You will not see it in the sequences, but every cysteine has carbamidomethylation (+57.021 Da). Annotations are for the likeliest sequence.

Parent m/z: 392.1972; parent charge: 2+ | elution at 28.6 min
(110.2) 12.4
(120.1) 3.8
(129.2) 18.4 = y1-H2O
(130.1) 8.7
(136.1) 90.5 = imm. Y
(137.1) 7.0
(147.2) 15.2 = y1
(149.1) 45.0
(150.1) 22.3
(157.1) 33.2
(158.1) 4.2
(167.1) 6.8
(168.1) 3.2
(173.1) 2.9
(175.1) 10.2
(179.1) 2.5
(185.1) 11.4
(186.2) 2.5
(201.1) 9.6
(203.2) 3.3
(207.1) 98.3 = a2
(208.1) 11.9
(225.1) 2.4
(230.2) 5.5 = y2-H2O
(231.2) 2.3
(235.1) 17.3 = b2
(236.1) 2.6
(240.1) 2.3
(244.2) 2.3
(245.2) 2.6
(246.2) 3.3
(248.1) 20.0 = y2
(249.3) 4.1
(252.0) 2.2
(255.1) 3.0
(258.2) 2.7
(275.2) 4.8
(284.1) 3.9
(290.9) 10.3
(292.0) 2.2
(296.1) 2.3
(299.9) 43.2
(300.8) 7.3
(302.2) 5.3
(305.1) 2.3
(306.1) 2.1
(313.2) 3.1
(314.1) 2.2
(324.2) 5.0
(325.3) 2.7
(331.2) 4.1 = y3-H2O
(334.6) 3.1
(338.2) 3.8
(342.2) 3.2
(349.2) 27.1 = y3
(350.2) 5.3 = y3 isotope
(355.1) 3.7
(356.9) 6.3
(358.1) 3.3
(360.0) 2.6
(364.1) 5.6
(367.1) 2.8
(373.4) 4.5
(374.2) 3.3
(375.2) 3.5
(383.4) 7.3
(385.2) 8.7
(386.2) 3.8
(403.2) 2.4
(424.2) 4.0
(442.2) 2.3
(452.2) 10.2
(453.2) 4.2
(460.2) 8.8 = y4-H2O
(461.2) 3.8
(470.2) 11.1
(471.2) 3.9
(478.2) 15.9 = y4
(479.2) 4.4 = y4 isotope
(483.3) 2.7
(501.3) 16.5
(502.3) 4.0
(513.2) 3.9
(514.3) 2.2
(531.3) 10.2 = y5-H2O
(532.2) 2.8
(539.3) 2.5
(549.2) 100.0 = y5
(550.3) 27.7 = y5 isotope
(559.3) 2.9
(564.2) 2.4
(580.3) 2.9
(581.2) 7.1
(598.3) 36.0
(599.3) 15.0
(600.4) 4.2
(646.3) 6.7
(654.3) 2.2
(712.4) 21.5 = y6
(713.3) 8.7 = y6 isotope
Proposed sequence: AYAETTK (99%)
Modifications: none; Elemental formula: C34H54N8O13; Calculated mass: 782.3810 Da; Cleavages seen: 6 of 6

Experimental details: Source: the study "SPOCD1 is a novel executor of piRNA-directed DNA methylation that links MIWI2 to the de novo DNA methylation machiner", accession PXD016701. Species sampled: Mus musculus. Recorded for this sample: material: foetal testis; time: embryonic day 16.5; genotype: wild type; treatment: benzonase; extract: anti-HA immunoprecipitation. Protease: trypsin. The instrument was Orbitrap Fusion Lumos, and the fragmentation method was HCD. Fragment tolerance: 0.5 m/z.